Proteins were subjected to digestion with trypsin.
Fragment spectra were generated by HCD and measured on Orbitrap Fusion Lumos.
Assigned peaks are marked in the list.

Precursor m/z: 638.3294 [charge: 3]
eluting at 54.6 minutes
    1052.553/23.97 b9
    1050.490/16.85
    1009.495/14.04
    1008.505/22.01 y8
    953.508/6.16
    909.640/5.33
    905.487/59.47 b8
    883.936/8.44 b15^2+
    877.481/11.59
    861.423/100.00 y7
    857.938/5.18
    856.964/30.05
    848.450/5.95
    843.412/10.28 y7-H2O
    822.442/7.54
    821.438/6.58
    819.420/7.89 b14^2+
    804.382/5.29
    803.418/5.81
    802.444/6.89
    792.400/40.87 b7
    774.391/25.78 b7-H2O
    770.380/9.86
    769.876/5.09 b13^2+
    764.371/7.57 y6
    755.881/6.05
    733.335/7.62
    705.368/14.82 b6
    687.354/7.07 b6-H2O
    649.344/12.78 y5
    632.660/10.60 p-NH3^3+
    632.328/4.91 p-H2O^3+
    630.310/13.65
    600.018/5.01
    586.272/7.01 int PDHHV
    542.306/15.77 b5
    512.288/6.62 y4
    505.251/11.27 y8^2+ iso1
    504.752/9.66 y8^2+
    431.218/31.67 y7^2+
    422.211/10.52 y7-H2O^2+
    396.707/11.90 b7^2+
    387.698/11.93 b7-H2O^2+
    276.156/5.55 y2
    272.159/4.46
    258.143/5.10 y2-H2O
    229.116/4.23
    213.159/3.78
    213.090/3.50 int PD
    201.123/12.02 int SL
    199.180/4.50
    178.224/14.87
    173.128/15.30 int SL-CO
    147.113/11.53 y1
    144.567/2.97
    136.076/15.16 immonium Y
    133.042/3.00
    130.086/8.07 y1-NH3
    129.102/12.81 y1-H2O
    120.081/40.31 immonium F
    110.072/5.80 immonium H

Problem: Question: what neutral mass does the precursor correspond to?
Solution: 1911.966 Da. Working: subtract the proton mass 1.00728 from the m/z, then multiply by 3.

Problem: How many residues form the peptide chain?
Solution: The peptide has 16 residues.

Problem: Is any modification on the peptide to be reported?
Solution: Modifications to report: none.

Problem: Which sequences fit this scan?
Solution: RQGSLYSLFPDHHVEK [secure]